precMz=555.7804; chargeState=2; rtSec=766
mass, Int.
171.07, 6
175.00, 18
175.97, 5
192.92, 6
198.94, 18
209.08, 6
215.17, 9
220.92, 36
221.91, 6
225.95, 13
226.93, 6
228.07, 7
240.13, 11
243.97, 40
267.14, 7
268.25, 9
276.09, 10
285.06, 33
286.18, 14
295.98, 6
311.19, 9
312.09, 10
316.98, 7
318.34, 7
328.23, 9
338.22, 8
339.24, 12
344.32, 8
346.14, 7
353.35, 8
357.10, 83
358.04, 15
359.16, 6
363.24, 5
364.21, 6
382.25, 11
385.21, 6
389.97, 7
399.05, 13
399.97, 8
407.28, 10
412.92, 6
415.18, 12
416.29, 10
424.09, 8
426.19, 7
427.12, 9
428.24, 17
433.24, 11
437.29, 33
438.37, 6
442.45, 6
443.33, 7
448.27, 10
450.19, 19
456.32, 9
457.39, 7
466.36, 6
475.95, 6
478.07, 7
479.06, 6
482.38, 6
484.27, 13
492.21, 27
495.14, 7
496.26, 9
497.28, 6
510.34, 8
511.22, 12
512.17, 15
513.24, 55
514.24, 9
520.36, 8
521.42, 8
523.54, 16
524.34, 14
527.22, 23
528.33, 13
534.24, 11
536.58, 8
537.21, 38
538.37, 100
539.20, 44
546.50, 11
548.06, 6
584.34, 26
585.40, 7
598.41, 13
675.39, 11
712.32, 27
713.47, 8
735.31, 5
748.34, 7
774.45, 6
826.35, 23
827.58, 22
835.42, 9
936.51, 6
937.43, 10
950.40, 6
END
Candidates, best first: {"M(ox)HNQAPIQR": 0.99}
Theoretical neutral mass: 1109.5400 Da
Error: +5.6 ppm
Matched intensity: 25%
Cleavages seen: 5 of 8
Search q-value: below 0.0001
Protein: 4-hydroxy-3-methylbut-2-en-1-yl diphosphate synthase (flavodoxin) (ispG, P62622)
Protein positions: 1-9
Species: Escherichia coli
Interpreted peaks: {"y1": 175.00, "b2-H2O": 267.14, "b2": 285.06, "y6^2": 357.10, "b3": 399.05, "y4-NH3": 496.26, "y4": 513.24, "y4 M+1": 514.24, "b4": 527.22, "y5": 584.34, "y5 M+1": 585.40, "y6": 712.32, "y6 M+1": 713.47, "y7": 826.35, "b8": 936.51}

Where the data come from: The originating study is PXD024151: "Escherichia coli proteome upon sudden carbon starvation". This one is from Escherichia coli. Experimental condition: material: cells. Digestion was done with trypsin. The instrument in this experiment was LTQ Orbitrap Elite; ions were fragmented by CID. MS2 resolution: low (0.5 m/z tolerance).